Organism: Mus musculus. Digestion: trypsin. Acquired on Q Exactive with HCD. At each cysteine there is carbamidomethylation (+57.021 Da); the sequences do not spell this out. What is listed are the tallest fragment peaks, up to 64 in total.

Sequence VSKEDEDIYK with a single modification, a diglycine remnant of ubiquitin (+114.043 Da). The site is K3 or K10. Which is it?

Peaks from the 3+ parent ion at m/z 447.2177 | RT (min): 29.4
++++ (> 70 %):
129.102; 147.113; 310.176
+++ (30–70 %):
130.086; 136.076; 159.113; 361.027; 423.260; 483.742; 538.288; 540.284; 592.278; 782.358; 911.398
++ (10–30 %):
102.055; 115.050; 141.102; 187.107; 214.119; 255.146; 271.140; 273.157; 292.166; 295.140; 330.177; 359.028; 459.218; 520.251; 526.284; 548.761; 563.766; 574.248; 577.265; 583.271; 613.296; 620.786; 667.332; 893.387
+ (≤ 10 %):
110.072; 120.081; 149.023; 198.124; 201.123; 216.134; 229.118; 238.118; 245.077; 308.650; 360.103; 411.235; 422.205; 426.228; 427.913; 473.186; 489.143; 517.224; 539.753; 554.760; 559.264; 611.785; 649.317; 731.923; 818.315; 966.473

On the basis of y1 at 147.113, y2 at 310.176 and y7 at 911.398, the site that fits is K3, not K10. The residue carrying it is K3: VSK(gg)EDEDIYK.

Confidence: near certain, 99%
Fragment assignments: imm E (102.055); y1-H2O (129.102); y1-NH3 (130.086); imm Y (136.076); y1 (147.113); a2 (159.113); b2 (187.107); internal DI-CO (201.123); internal DI (229.118); internal ED (245.077); y2-H2O (292.166); y2 (310.176); internal SK(gg) (330.177); internal DED (360.103); b3-H2O (411.235); y3 (423.260); internal SK(gg)E (459.218); internal DEDI (473.186); internal EDED (489.143); y4 (538.288); internal SK(gg)ED (574.248); y8 2+ (577.265); y9-H2O 2+ (611.785); y9 2+ (620.786); y5-H2O (649.317); y5 (667.332); y6 (782.358); y7-H2O (893.387); y7 (911.398)